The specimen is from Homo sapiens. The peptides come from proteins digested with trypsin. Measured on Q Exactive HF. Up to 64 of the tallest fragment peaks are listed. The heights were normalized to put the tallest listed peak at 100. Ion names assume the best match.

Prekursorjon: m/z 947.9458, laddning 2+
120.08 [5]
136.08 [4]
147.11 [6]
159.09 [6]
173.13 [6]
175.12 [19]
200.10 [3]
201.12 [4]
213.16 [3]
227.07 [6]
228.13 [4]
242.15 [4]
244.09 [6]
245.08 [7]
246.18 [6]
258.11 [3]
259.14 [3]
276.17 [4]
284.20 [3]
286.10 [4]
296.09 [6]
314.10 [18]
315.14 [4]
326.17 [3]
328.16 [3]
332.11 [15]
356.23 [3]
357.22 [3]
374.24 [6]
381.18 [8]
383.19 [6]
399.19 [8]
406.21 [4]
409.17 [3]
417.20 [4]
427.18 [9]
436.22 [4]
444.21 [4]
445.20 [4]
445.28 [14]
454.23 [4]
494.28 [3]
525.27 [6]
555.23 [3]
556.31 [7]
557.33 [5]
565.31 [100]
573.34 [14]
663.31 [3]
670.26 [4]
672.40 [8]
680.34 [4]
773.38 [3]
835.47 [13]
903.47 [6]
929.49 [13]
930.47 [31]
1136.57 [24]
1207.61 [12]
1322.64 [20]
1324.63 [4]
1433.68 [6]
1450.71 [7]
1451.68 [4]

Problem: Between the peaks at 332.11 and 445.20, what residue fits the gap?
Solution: The difference is 113.09, which corresponds to leucine or isoleucine (L/I), residue mass 113.08.

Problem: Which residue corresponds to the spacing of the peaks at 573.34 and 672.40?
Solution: The two peaks differ by 99.06; this matches valine (V), residue mass 99.07.

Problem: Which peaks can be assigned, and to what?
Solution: 1136.57 -> y9+, 1322.64 -> y11+, 314.10 -> b3-H2O+, 332.11 -> b3+, 573.34 -> y5+, 445.28 -> y4+, 835.47 -> y7+, 1207.61 -> y10+, 427.18 -> b4-H2O+, 672.40 -> y6+, 245.08 -> b2+, 556.31 -> y5-NH3+, 1433.68 -> y12-NH3+, 244.09 -> internal-QD, 173.13 -> internal-SL-CO, 147.11 -> y1+, 159.09 -> Imm-W, 374.24 -> y3+, 246.18 -> y2+, 227.07 -> b2-H2O+, 136.08 -> Imm-Y, 201.12 -> internal-SL, 445.20 -> b4+, 444.21 -> internal-DSLQ, 242.15 -> internal-LQ, 228.13 -> internal-VQ, 417.20 -> a4+, 328.16 -> internal-QAQ, 356.23 -> y3-H2O+, 200.10 -> internal-QA

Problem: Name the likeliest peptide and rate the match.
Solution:
1. EDSLQDAWDYVQAQVK | almost certain, 99%

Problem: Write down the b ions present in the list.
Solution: b2, b3 and b4.